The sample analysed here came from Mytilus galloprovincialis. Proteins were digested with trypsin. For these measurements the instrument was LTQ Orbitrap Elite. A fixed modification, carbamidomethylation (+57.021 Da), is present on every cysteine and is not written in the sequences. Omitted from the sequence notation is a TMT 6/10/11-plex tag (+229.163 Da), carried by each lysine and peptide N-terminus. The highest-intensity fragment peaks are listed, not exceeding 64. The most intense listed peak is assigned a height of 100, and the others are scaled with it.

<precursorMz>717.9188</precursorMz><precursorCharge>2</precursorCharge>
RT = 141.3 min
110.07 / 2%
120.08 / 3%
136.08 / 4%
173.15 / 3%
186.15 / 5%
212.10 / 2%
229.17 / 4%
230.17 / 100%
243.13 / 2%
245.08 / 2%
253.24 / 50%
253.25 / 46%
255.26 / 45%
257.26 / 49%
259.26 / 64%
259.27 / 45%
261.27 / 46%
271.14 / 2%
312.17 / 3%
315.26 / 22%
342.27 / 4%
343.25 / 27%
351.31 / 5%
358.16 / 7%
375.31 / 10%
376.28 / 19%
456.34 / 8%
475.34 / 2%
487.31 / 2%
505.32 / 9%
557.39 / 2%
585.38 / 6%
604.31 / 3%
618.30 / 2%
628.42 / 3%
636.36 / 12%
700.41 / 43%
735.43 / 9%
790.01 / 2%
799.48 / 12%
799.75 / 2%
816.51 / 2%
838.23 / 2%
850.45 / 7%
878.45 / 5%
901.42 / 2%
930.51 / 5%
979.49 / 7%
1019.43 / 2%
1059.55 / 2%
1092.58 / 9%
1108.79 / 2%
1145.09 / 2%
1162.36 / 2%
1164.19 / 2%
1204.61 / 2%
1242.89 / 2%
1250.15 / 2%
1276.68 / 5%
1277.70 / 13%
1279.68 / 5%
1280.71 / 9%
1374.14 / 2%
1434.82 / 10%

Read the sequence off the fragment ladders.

The precursor appears at m/z 717.9188 with charge 2+; its neutral mass is 1433.823 Da.

y ladder, read from the C-terminal end, beginning with water plus a proton (19.018):
y1 376.28: +357.26 = K(+229.16)
y2 505.32: +129.04 = E
y3 636.36: +131.04 = M
y4 735.43: +99.07 = V
y5 850.45: +115.02 = D
y6 979.49: +129.04 = E
y7 1092.58: +113.09 = L/I
Final y -> MH+: 342.25 = L/I with the terminal +229.16

Start at 1.007 (a proton) and follow the b series from the N-terminus:
b1 343.25: +342.24 = L/I with the terminal +229.16
b2 456.34: +113.09 = L/I
b3 585.38: +129.04 = E
b4 700.41: +115.03 = D
b5 799.48: +99.07 = V
b6 930.51: +131.03 = M
From the last b ion to the whole peptide (MH+, less water): 486.31 = a gap that could be E + K(+229.16)

The matching sequence is ILEDVMEK, which has a calculated mass of 1433.821 Da. The masses do not tell L from I, so that choice is not read from the ladders.

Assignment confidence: high
Matched peaks:
230.17	cleaved tag
315.26	a1
343.25	b1
358.16	int(LED)
376.28	y1
456.34	b2
487.31	y2-H2O
505.32	y2
557.39	a3
585.38	b3
636.36	y3
700.41	b4
735.43	y4
799.48	b5
850.45	y5
930.51	b6
979.49	y6
1092.58	y7
1434.82	precursor